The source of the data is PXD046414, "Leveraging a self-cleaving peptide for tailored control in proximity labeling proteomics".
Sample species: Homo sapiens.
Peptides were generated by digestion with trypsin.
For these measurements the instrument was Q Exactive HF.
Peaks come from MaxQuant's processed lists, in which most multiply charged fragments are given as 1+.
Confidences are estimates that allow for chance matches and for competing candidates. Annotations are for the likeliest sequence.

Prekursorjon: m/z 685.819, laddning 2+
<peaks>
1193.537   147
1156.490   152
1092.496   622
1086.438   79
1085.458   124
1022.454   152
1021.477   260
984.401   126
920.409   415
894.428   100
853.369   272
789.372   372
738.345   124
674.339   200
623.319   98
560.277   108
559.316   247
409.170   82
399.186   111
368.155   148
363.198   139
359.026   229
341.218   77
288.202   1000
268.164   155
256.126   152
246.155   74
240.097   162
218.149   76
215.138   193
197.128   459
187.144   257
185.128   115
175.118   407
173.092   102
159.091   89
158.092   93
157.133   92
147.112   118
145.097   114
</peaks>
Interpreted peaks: {"175.118": "y_1", "363.198": "y_3", "623.319": "y_5", "738.345": "y_6", "853.369": "y_7", "984.401": "y_8", "1085.458": "y_9", "1156.490": "y_10", "215.138": "b_2", "158.092": "y_1-NH3", "559.316": "y_5-CH4SO", "789.372": "y_7-CH4SO", "920.409": "y_8-CH4SO", "1092.496": "y_10-CH4SO", "1193.537": "y_11-CH4SO", "197.128": "b_2-H2O", "268.164": "b_3-H2O", "187.144": "a_2"}
Proposed peptides:
1. ITATMDDM[Oxidation]LSTR, 0.99
Mods: oxidation on M8; Formula: C54H95N15O22S2; Calculated monoisotopic mass: 1369.6218 Da; Explained intensity: 55%; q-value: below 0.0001; Protein's organism: Homo sapiens